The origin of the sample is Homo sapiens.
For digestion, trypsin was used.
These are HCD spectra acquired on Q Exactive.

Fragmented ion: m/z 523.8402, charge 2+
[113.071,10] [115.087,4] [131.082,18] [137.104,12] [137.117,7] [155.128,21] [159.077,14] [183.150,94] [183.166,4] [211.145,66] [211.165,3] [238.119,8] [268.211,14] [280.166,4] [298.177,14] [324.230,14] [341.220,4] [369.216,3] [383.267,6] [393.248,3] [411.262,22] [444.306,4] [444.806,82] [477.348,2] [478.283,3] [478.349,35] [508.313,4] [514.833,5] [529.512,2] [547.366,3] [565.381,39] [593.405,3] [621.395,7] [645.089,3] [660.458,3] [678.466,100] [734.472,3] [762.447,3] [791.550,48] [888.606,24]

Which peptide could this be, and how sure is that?
GTPLISPLIK[Label:13C(6)15N(2)], 99%

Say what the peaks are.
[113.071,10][unassigned] [115.087,4][unassigned] [131.082,18][a2] [137.104,12][unassigned] [137.117,7][y1-18] [155.128,21][y1] [159.077,14][b2] [183.150,94][internal PL-28] [183.166,4][unassigned] [211.145,66][internal PL] [211.165,3][unassigned] [238.119,8][b3-18] [268.211,14][y2] [280.166,4][internal ISP-18] [298.177,14][internal ISP] [324.230,14][internal PLI] [341.220,4][a4] [369.216,3][b4] [383.267,6][unassigned] [393.248,3][unassigned] [411.262,22][internal PLIS] [444.306,4][unassigned] [444.806,82][y8^2+] [477.348,2][unassigned] [478.283,3][unassigned] [478.349,35][y4] [508.313,4][internal PLISP] [514.833,5][parent-18^2+] [529.512,2][unassigned] [547.366,3][y5-18] [565.381,39][y5] [593.405,3][unassigned] [621.395,7][internal PLISPL] [645.089,3][unassigned] [660.458,3][y6-18] [678.466,100][y6] [734.472,3][unassigned] [762.447,3][unassigned] [791.550,48][y7] [888.606,24][y8]

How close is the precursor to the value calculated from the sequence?
m/z calculated: 523.8386. Resulting error: +3.0 ppm.

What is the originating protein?
Fatty acid synthase (FASN, P49327), residues 826 to 835.

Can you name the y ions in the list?
y1, y2, y4, y5, y6, y7 and y8.

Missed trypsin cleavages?
None.